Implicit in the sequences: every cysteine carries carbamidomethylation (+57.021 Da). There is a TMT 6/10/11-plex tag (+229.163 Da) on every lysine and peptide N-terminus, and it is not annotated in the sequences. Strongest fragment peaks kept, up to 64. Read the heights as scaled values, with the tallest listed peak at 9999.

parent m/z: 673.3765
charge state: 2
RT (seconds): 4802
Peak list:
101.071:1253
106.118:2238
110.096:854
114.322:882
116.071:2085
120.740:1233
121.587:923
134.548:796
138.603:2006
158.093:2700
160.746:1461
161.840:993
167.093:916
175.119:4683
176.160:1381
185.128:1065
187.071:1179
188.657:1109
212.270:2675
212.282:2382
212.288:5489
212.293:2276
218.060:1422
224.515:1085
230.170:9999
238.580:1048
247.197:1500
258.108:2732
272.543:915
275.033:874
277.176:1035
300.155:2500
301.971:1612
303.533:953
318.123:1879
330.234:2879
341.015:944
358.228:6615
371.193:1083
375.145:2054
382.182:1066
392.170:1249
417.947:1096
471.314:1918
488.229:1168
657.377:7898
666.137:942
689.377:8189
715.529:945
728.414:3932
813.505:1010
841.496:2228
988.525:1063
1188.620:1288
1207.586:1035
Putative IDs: {"QIADALLGCR": "99%"}
PTMs: only the fixed ones | Calculated mass: 1344.7387 Da | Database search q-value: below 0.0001 | Species: Drosophila melanogaster | Observed mass: 1344.738 Da | Order taken from the database: A3-D4, G8-C9
Identified fragments: 101.071 Imm-Q, 158.093 y1-NH3, 175.119 y1, 185.128 IA internal, 187.071 AD internal, 218.060 GC internal, 230.170 intact tag, 258.108 ADA internal, 300.155 IAD internal, 318.123 y2-NH3, 330.234 a1, 358.228 b1, 371.193 IADA internal, 375.145 y3-NH3, 392.170 y3, 471.314 b2, 488.229 y4-NH3, 657.377 b4, 689.377 y6, 728.414 b5, 813.505 a6, 841.496 b6, 988.525 y9

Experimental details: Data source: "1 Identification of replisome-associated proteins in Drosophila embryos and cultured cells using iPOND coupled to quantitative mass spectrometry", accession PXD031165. The sample analysed here came from Drosophila melanogaster. The sample: material: whole embryos; time: 3-5 h after egg laying (post-MZT); extract: iPOND streptavidin pull-down of EdU-labelled nascent chromatin; multiplexed conditions: EdU pulse and thymidine chase replicates. The digesting enzyme was trypsin. Frag. method: HCD.